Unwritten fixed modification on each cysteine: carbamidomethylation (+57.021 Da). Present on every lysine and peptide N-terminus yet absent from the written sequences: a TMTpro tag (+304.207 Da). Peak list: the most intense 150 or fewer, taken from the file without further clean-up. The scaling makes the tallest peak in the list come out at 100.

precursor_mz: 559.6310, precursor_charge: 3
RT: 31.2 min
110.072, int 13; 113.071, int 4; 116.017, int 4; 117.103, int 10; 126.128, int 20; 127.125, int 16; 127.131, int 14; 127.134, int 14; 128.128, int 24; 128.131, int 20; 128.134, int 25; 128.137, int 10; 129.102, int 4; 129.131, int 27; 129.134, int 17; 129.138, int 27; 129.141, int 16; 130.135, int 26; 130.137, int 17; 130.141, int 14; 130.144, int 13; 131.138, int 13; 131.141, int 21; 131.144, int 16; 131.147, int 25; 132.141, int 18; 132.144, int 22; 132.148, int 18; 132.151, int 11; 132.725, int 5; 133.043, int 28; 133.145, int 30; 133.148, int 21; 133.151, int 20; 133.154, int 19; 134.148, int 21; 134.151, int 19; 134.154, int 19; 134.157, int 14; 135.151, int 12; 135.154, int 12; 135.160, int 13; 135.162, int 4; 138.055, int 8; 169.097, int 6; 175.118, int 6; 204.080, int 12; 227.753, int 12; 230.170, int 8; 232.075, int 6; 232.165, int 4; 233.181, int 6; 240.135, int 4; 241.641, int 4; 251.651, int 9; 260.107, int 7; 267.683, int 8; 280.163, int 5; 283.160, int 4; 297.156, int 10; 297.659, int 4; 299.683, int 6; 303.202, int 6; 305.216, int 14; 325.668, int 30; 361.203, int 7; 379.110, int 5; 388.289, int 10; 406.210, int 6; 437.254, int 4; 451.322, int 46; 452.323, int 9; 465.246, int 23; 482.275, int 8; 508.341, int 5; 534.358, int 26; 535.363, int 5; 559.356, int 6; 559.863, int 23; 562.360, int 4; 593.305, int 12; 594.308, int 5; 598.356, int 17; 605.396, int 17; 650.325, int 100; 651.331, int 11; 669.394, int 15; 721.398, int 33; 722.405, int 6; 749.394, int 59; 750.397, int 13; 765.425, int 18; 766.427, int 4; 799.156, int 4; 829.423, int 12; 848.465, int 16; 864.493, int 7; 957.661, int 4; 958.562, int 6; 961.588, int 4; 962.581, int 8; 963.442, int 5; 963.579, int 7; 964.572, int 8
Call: CQGVVCAM(ox)K (confidence 0.99)
Mods: oxidation on M8; Matched intensity: 81%; Taxon: Homo sapiens
Annotation: tag reporter = 126.13; tag reporter = 127.13; tag reporter = 127.13; tag reporter = 127.13; tag reporter = 128.13; tag reporter = 128.13; tag reporter = 128.13; tag reporter = 128.14; tag reporter = 129.13; tag reporter = 129.13; tag reporter = 129.14; tag reporter = 129.14; tag reporter = 130.14; tag reporter = 130.14; tag reporter = 130.14; tag reporter = 130.14; tag reporter = 131.14; tag reporter = 131.14; tag reporter = 131.14; tag reporter = 131.15; tag reporter = 132.14; tag reporter = 132.14; tag reporter = 132.15; tag reporter = 132.15; immonium C(cam) = 133.04; tag reporter = 133.15; tag reporter = 133.15; tag reporter = 133.15; tag reporter = 133.15; tag reporter = 134.15; tag reporter = 134.15; tag reporter = 134.15; tag reporter = 134.16; tag reporter = 135.15; tag reporter = 135.15; tag reporter = 135.16; tag reporter = 135.16; int(CA-CO) = 204.08; int(CA) = 232.08; int(VC) = 260.11; y2-CH4SO^2 = 267.68; y2^2 = 299.68; tag ion = 305.22; int(CAM(ox)) = 379.11; a1 = 437.25; y1 = 451.32; y1 isotope = 452.32; b1 = 465.25; y2-CH4SO = 534.36; y2-CH4SO isotope = 535.36; b2 = 593.31; b2 isotope = 594.31; y2 = 598.36; y3-CH4SO = 605.40; b3 = 650.33; b3 isotope = 651.33; y3 = 669.39; a4 = 721.40; a4 isotope = 722.41; b4 = 749.39; b4 isotope = 750.40; y4-CH4SO = 765.43; y4-CH4SO isotope = 766.43; y4 = 829.42; b5 = 848.47; y5-CH4SO = 864.49

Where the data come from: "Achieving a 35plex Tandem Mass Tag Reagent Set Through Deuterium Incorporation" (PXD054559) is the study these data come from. Sample from Homo sapiens. The sample: material: cells. The peptides come from proteins digested with trypsin. Fragmented using HCD.